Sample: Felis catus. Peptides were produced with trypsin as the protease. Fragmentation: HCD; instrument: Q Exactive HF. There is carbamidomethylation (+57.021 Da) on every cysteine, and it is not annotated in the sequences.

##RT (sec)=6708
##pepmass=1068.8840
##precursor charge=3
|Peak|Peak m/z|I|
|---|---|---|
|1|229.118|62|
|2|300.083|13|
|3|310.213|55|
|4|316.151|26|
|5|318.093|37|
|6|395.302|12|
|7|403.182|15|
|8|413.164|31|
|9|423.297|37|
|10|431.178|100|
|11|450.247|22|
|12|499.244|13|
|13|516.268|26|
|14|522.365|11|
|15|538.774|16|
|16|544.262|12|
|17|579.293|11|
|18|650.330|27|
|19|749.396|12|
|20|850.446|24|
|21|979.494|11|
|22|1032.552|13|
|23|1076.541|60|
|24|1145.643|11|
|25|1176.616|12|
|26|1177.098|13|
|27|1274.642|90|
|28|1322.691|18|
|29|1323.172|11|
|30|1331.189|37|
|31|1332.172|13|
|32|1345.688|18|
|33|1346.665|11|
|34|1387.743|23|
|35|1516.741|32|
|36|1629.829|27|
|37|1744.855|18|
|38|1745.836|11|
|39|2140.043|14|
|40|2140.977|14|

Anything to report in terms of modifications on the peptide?
No reportable modification.

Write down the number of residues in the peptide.
30 residues long.

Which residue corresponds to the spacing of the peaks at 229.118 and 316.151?
With a residue mass of 87.032, serine (S) matches the gap of 87.033.

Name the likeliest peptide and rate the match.
  LDSDIPLVLVSGNHDLGNAPTPETVAEFQR, 0.99

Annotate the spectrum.
229.118 -> b2; 300.083 -> DSD-18 internal; 310.213 -> PLV internal; 316.151 -> b3; 318.093 -> DSD internal; 403.182 -> a4; 413.164 -> b4-18; 423.297 -> IPLV internal; 431.178 -> b4; 450.247 -> y3; 516.268 -> a5; 522.365 -> PLVLV internal; 538.774 -> y9(2+); 544.262 -> b5; 579.293 -> y4; 650.330 -> y5; 749.396 -> y6; 850.446 -> y7; 979.494 -> y8; 1076.541 -> y9; 1274.642 -> y11; 1322.691 -> y25-17(2+); 1331.189 -> y25(2+); 1345.688 -> y12; 1387.743 -> y26(2+); 1516.741 -> y14; 1629.829 -> y15; 1744.855 -> y16